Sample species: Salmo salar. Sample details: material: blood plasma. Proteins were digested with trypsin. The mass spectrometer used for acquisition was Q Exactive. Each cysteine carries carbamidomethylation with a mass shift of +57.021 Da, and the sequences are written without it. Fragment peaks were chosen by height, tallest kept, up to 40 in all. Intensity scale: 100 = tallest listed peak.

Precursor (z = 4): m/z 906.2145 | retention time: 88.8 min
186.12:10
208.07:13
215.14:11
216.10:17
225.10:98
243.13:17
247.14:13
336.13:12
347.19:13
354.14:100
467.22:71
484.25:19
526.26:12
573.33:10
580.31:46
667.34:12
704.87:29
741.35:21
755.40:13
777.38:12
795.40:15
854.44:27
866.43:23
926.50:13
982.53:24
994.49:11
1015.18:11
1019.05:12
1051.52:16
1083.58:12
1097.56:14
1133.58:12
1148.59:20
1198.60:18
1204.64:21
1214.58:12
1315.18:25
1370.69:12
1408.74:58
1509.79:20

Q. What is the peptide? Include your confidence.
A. SHELISQAQGYLEEGKTQITPLTDKIQEHAEK
How sure: very strong, 99%
Next best: nothing close

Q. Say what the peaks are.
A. y(3) (347.19), y(4) (484.25), y(6) (741.35), y(7) (854.44), y(8) (982.53), y(9) (1097.56), y(10) (1198.60), y(12) (1408.74), y(12)(2+) (704.87), y(13) (1509.79), y(13)(2+) (755.40), y(16)(2+) (926.50), y(18)(2+) (1019.05), y(19)(2+) (1083.58), y(21)(2+) (1204.64), b(2) (225.10), b(3) (354.14), b(4) (467.22), b(5) (580.31), b(6) (667.34), b(7) (795.40), b(8) (866.43), b(9) (994.49), b(10) (1051.52), b(10)(2+) (526.26), b(11) (1214.58), b(3)-18 (336.13), b(7)-18 (777.38), int GK (186.12), int IT (215.14), int SQ (216.10), int EL (243.13)

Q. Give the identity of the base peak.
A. The signal at m/z 354.14 is annotated b(3): the first 3 residues (SHE), charge 1+.

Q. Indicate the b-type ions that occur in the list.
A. b2, b3, b4, b5, b6, b7, b8, b9, b10 and b11.